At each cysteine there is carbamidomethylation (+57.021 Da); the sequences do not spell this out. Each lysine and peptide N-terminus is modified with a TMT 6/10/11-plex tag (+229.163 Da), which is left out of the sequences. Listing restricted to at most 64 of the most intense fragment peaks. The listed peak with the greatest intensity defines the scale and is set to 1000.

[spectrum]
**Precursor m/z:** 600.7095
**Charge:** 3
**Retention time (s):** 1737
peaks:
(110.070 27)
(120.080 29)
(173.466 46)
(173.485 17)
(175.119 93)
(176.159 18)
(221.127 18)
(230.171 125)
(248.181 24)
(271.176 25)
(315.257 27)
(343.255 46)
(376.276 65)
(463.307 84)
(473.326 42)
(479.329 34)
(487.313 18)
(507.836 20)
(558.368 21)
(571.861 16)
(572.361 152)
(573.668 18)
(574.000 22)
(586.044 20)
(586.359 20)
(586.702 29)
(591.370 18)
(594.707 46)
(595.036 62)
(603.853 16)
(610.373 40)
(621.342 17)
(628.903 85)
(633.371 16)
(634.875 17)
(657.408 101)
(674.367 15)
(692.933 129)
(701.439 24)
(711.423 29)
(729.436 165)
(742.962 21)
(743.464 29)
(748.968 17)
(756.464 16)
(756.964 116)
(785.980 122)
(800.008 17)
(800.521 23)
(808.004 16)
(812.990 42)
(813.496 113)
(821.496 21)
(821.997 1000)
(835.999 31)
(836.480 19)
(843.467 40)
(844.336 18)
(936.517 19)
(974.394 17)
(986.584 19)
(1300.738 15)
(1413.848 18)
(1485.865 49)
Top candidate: LGSLKGELQQLR [99%]
Calculated mass: 1799.1035 Da
Precursor mass error: +1.8 ppm
Intensity explained: 38%
Bond coverage: 9 of 11
Protein match: Uncharacterized protein (CHLRE_14g617900v5, A8HNX3)
Protein's organism: Chlamydomonas reinhardtii
Precursor neutral mass: 1799.107 Da
Residues whose order the peaks leave open: G2-S3, L4-K5
Explained peaks: 729.436 y(11)²⁺; 572.361 b(7)²⁺; 692.933 b(9)²⁺; 230.171 tag ion; 756.964 b(10)²⁺; 813.496 b(11)²⁺; 657.408 y(5); 175.119 y(1); 628.903 b(8)²⁺; 595.036 prec-NH3³⁺; 594.707 prec-H2O³⁺; 343.255 b(1); 843.467 y(7); 479.329 b(5)²⁺; 315.257 a(1); 271.176 y(2)-NH3; 507.836 b(6)²⁺; 487.313 b(3)

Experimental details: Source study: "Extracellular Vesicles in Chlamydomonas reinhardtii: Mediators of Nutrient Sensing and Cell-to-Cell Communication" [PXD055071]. Origin (species): Chlamydomonas reinhardtii. The study examines extracellular vesicles released by the green microalga Chlamydomonas reinhardtii at different growth stages and under nitrogen depletion. EV proteomes were compared across logarithmic growth, nitrogen depletion and plateau (stationary) stage cultures, each in triplicate. Sample details: material: extracellular vesicles from culture medium. Peptides were produced with trypsin as the protease. The instrument was Orbitrap Fusion, and the fragmentation method was HCD.